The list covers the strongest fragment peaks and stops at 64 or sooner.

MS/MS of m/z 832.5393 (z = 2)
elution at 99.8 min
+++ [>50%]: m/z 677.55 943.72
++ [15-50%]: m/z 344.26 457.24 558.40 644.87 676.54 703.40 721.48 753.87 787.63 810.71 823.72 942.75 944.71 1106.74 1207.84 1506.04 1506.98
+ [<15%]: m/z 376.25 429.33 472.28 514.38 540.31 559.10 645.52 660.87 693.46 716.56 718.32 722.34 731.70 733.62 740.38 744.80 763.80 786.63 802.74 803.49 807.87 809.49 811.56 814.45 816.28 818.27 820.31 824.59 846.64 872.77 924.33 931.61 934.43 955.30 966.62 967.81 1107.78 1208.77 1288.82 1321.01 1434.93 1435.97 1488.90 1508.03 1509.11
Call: (+229.16)-NLTYPLK(+229.16)K(+229.16)
Certainty: 0.99
Modifications: a TMT 6/10/11-plex tag on the N-terminus, a TMT 6/10/11-plex tag on K7 and a TMT 6/10/11-plex tag on K8
Precursor mass error: -0.0 ppm
Bonds covered: 7 of 7
Source protein: Interferon-induced GTP-binding protein Mx2 (MX2, P20592)
Taxon: Homo sapiens
Observed mass: 1663.064 Da
Matched peaks: b1 = 344.26 | y1 = 376.25 | a2 = 429.33 | b2 = 457.24 | b3-H2O = 540.31 | b3 = 558.40 | b7++ = 644.87 | y7++ = 660.87 | a4 = 693.46 | b4-H2O = 703.40 | y2-NH3 = 716.56 | b4 = 721.48 | b4 iso1 = 722.34 | y2 = 733.62 | precursor-H2O++ = 823.72 | y3 = 846.64 | b6 = 931.61 | y4 = 943.72 | y4 iso1 = 944.71 | y5 = 1106.74 | y5 iso1 = 1107.78 | y6 = 1207.84 | y6 iso1 = 1208.77 | b7 = 1288.82 | y7 = 1321.01

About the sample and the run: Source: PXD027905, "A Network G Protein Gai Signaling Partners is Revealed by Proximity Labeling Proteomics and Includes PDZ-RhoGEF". The sample under study is from Homo sapiens. Protein cleavage by trypsin. Peptides were fragmented with CID and the spectra were recorded on Orbitrap Fusion. Fragment masses are of low resolution, good to about 0.5 m/z.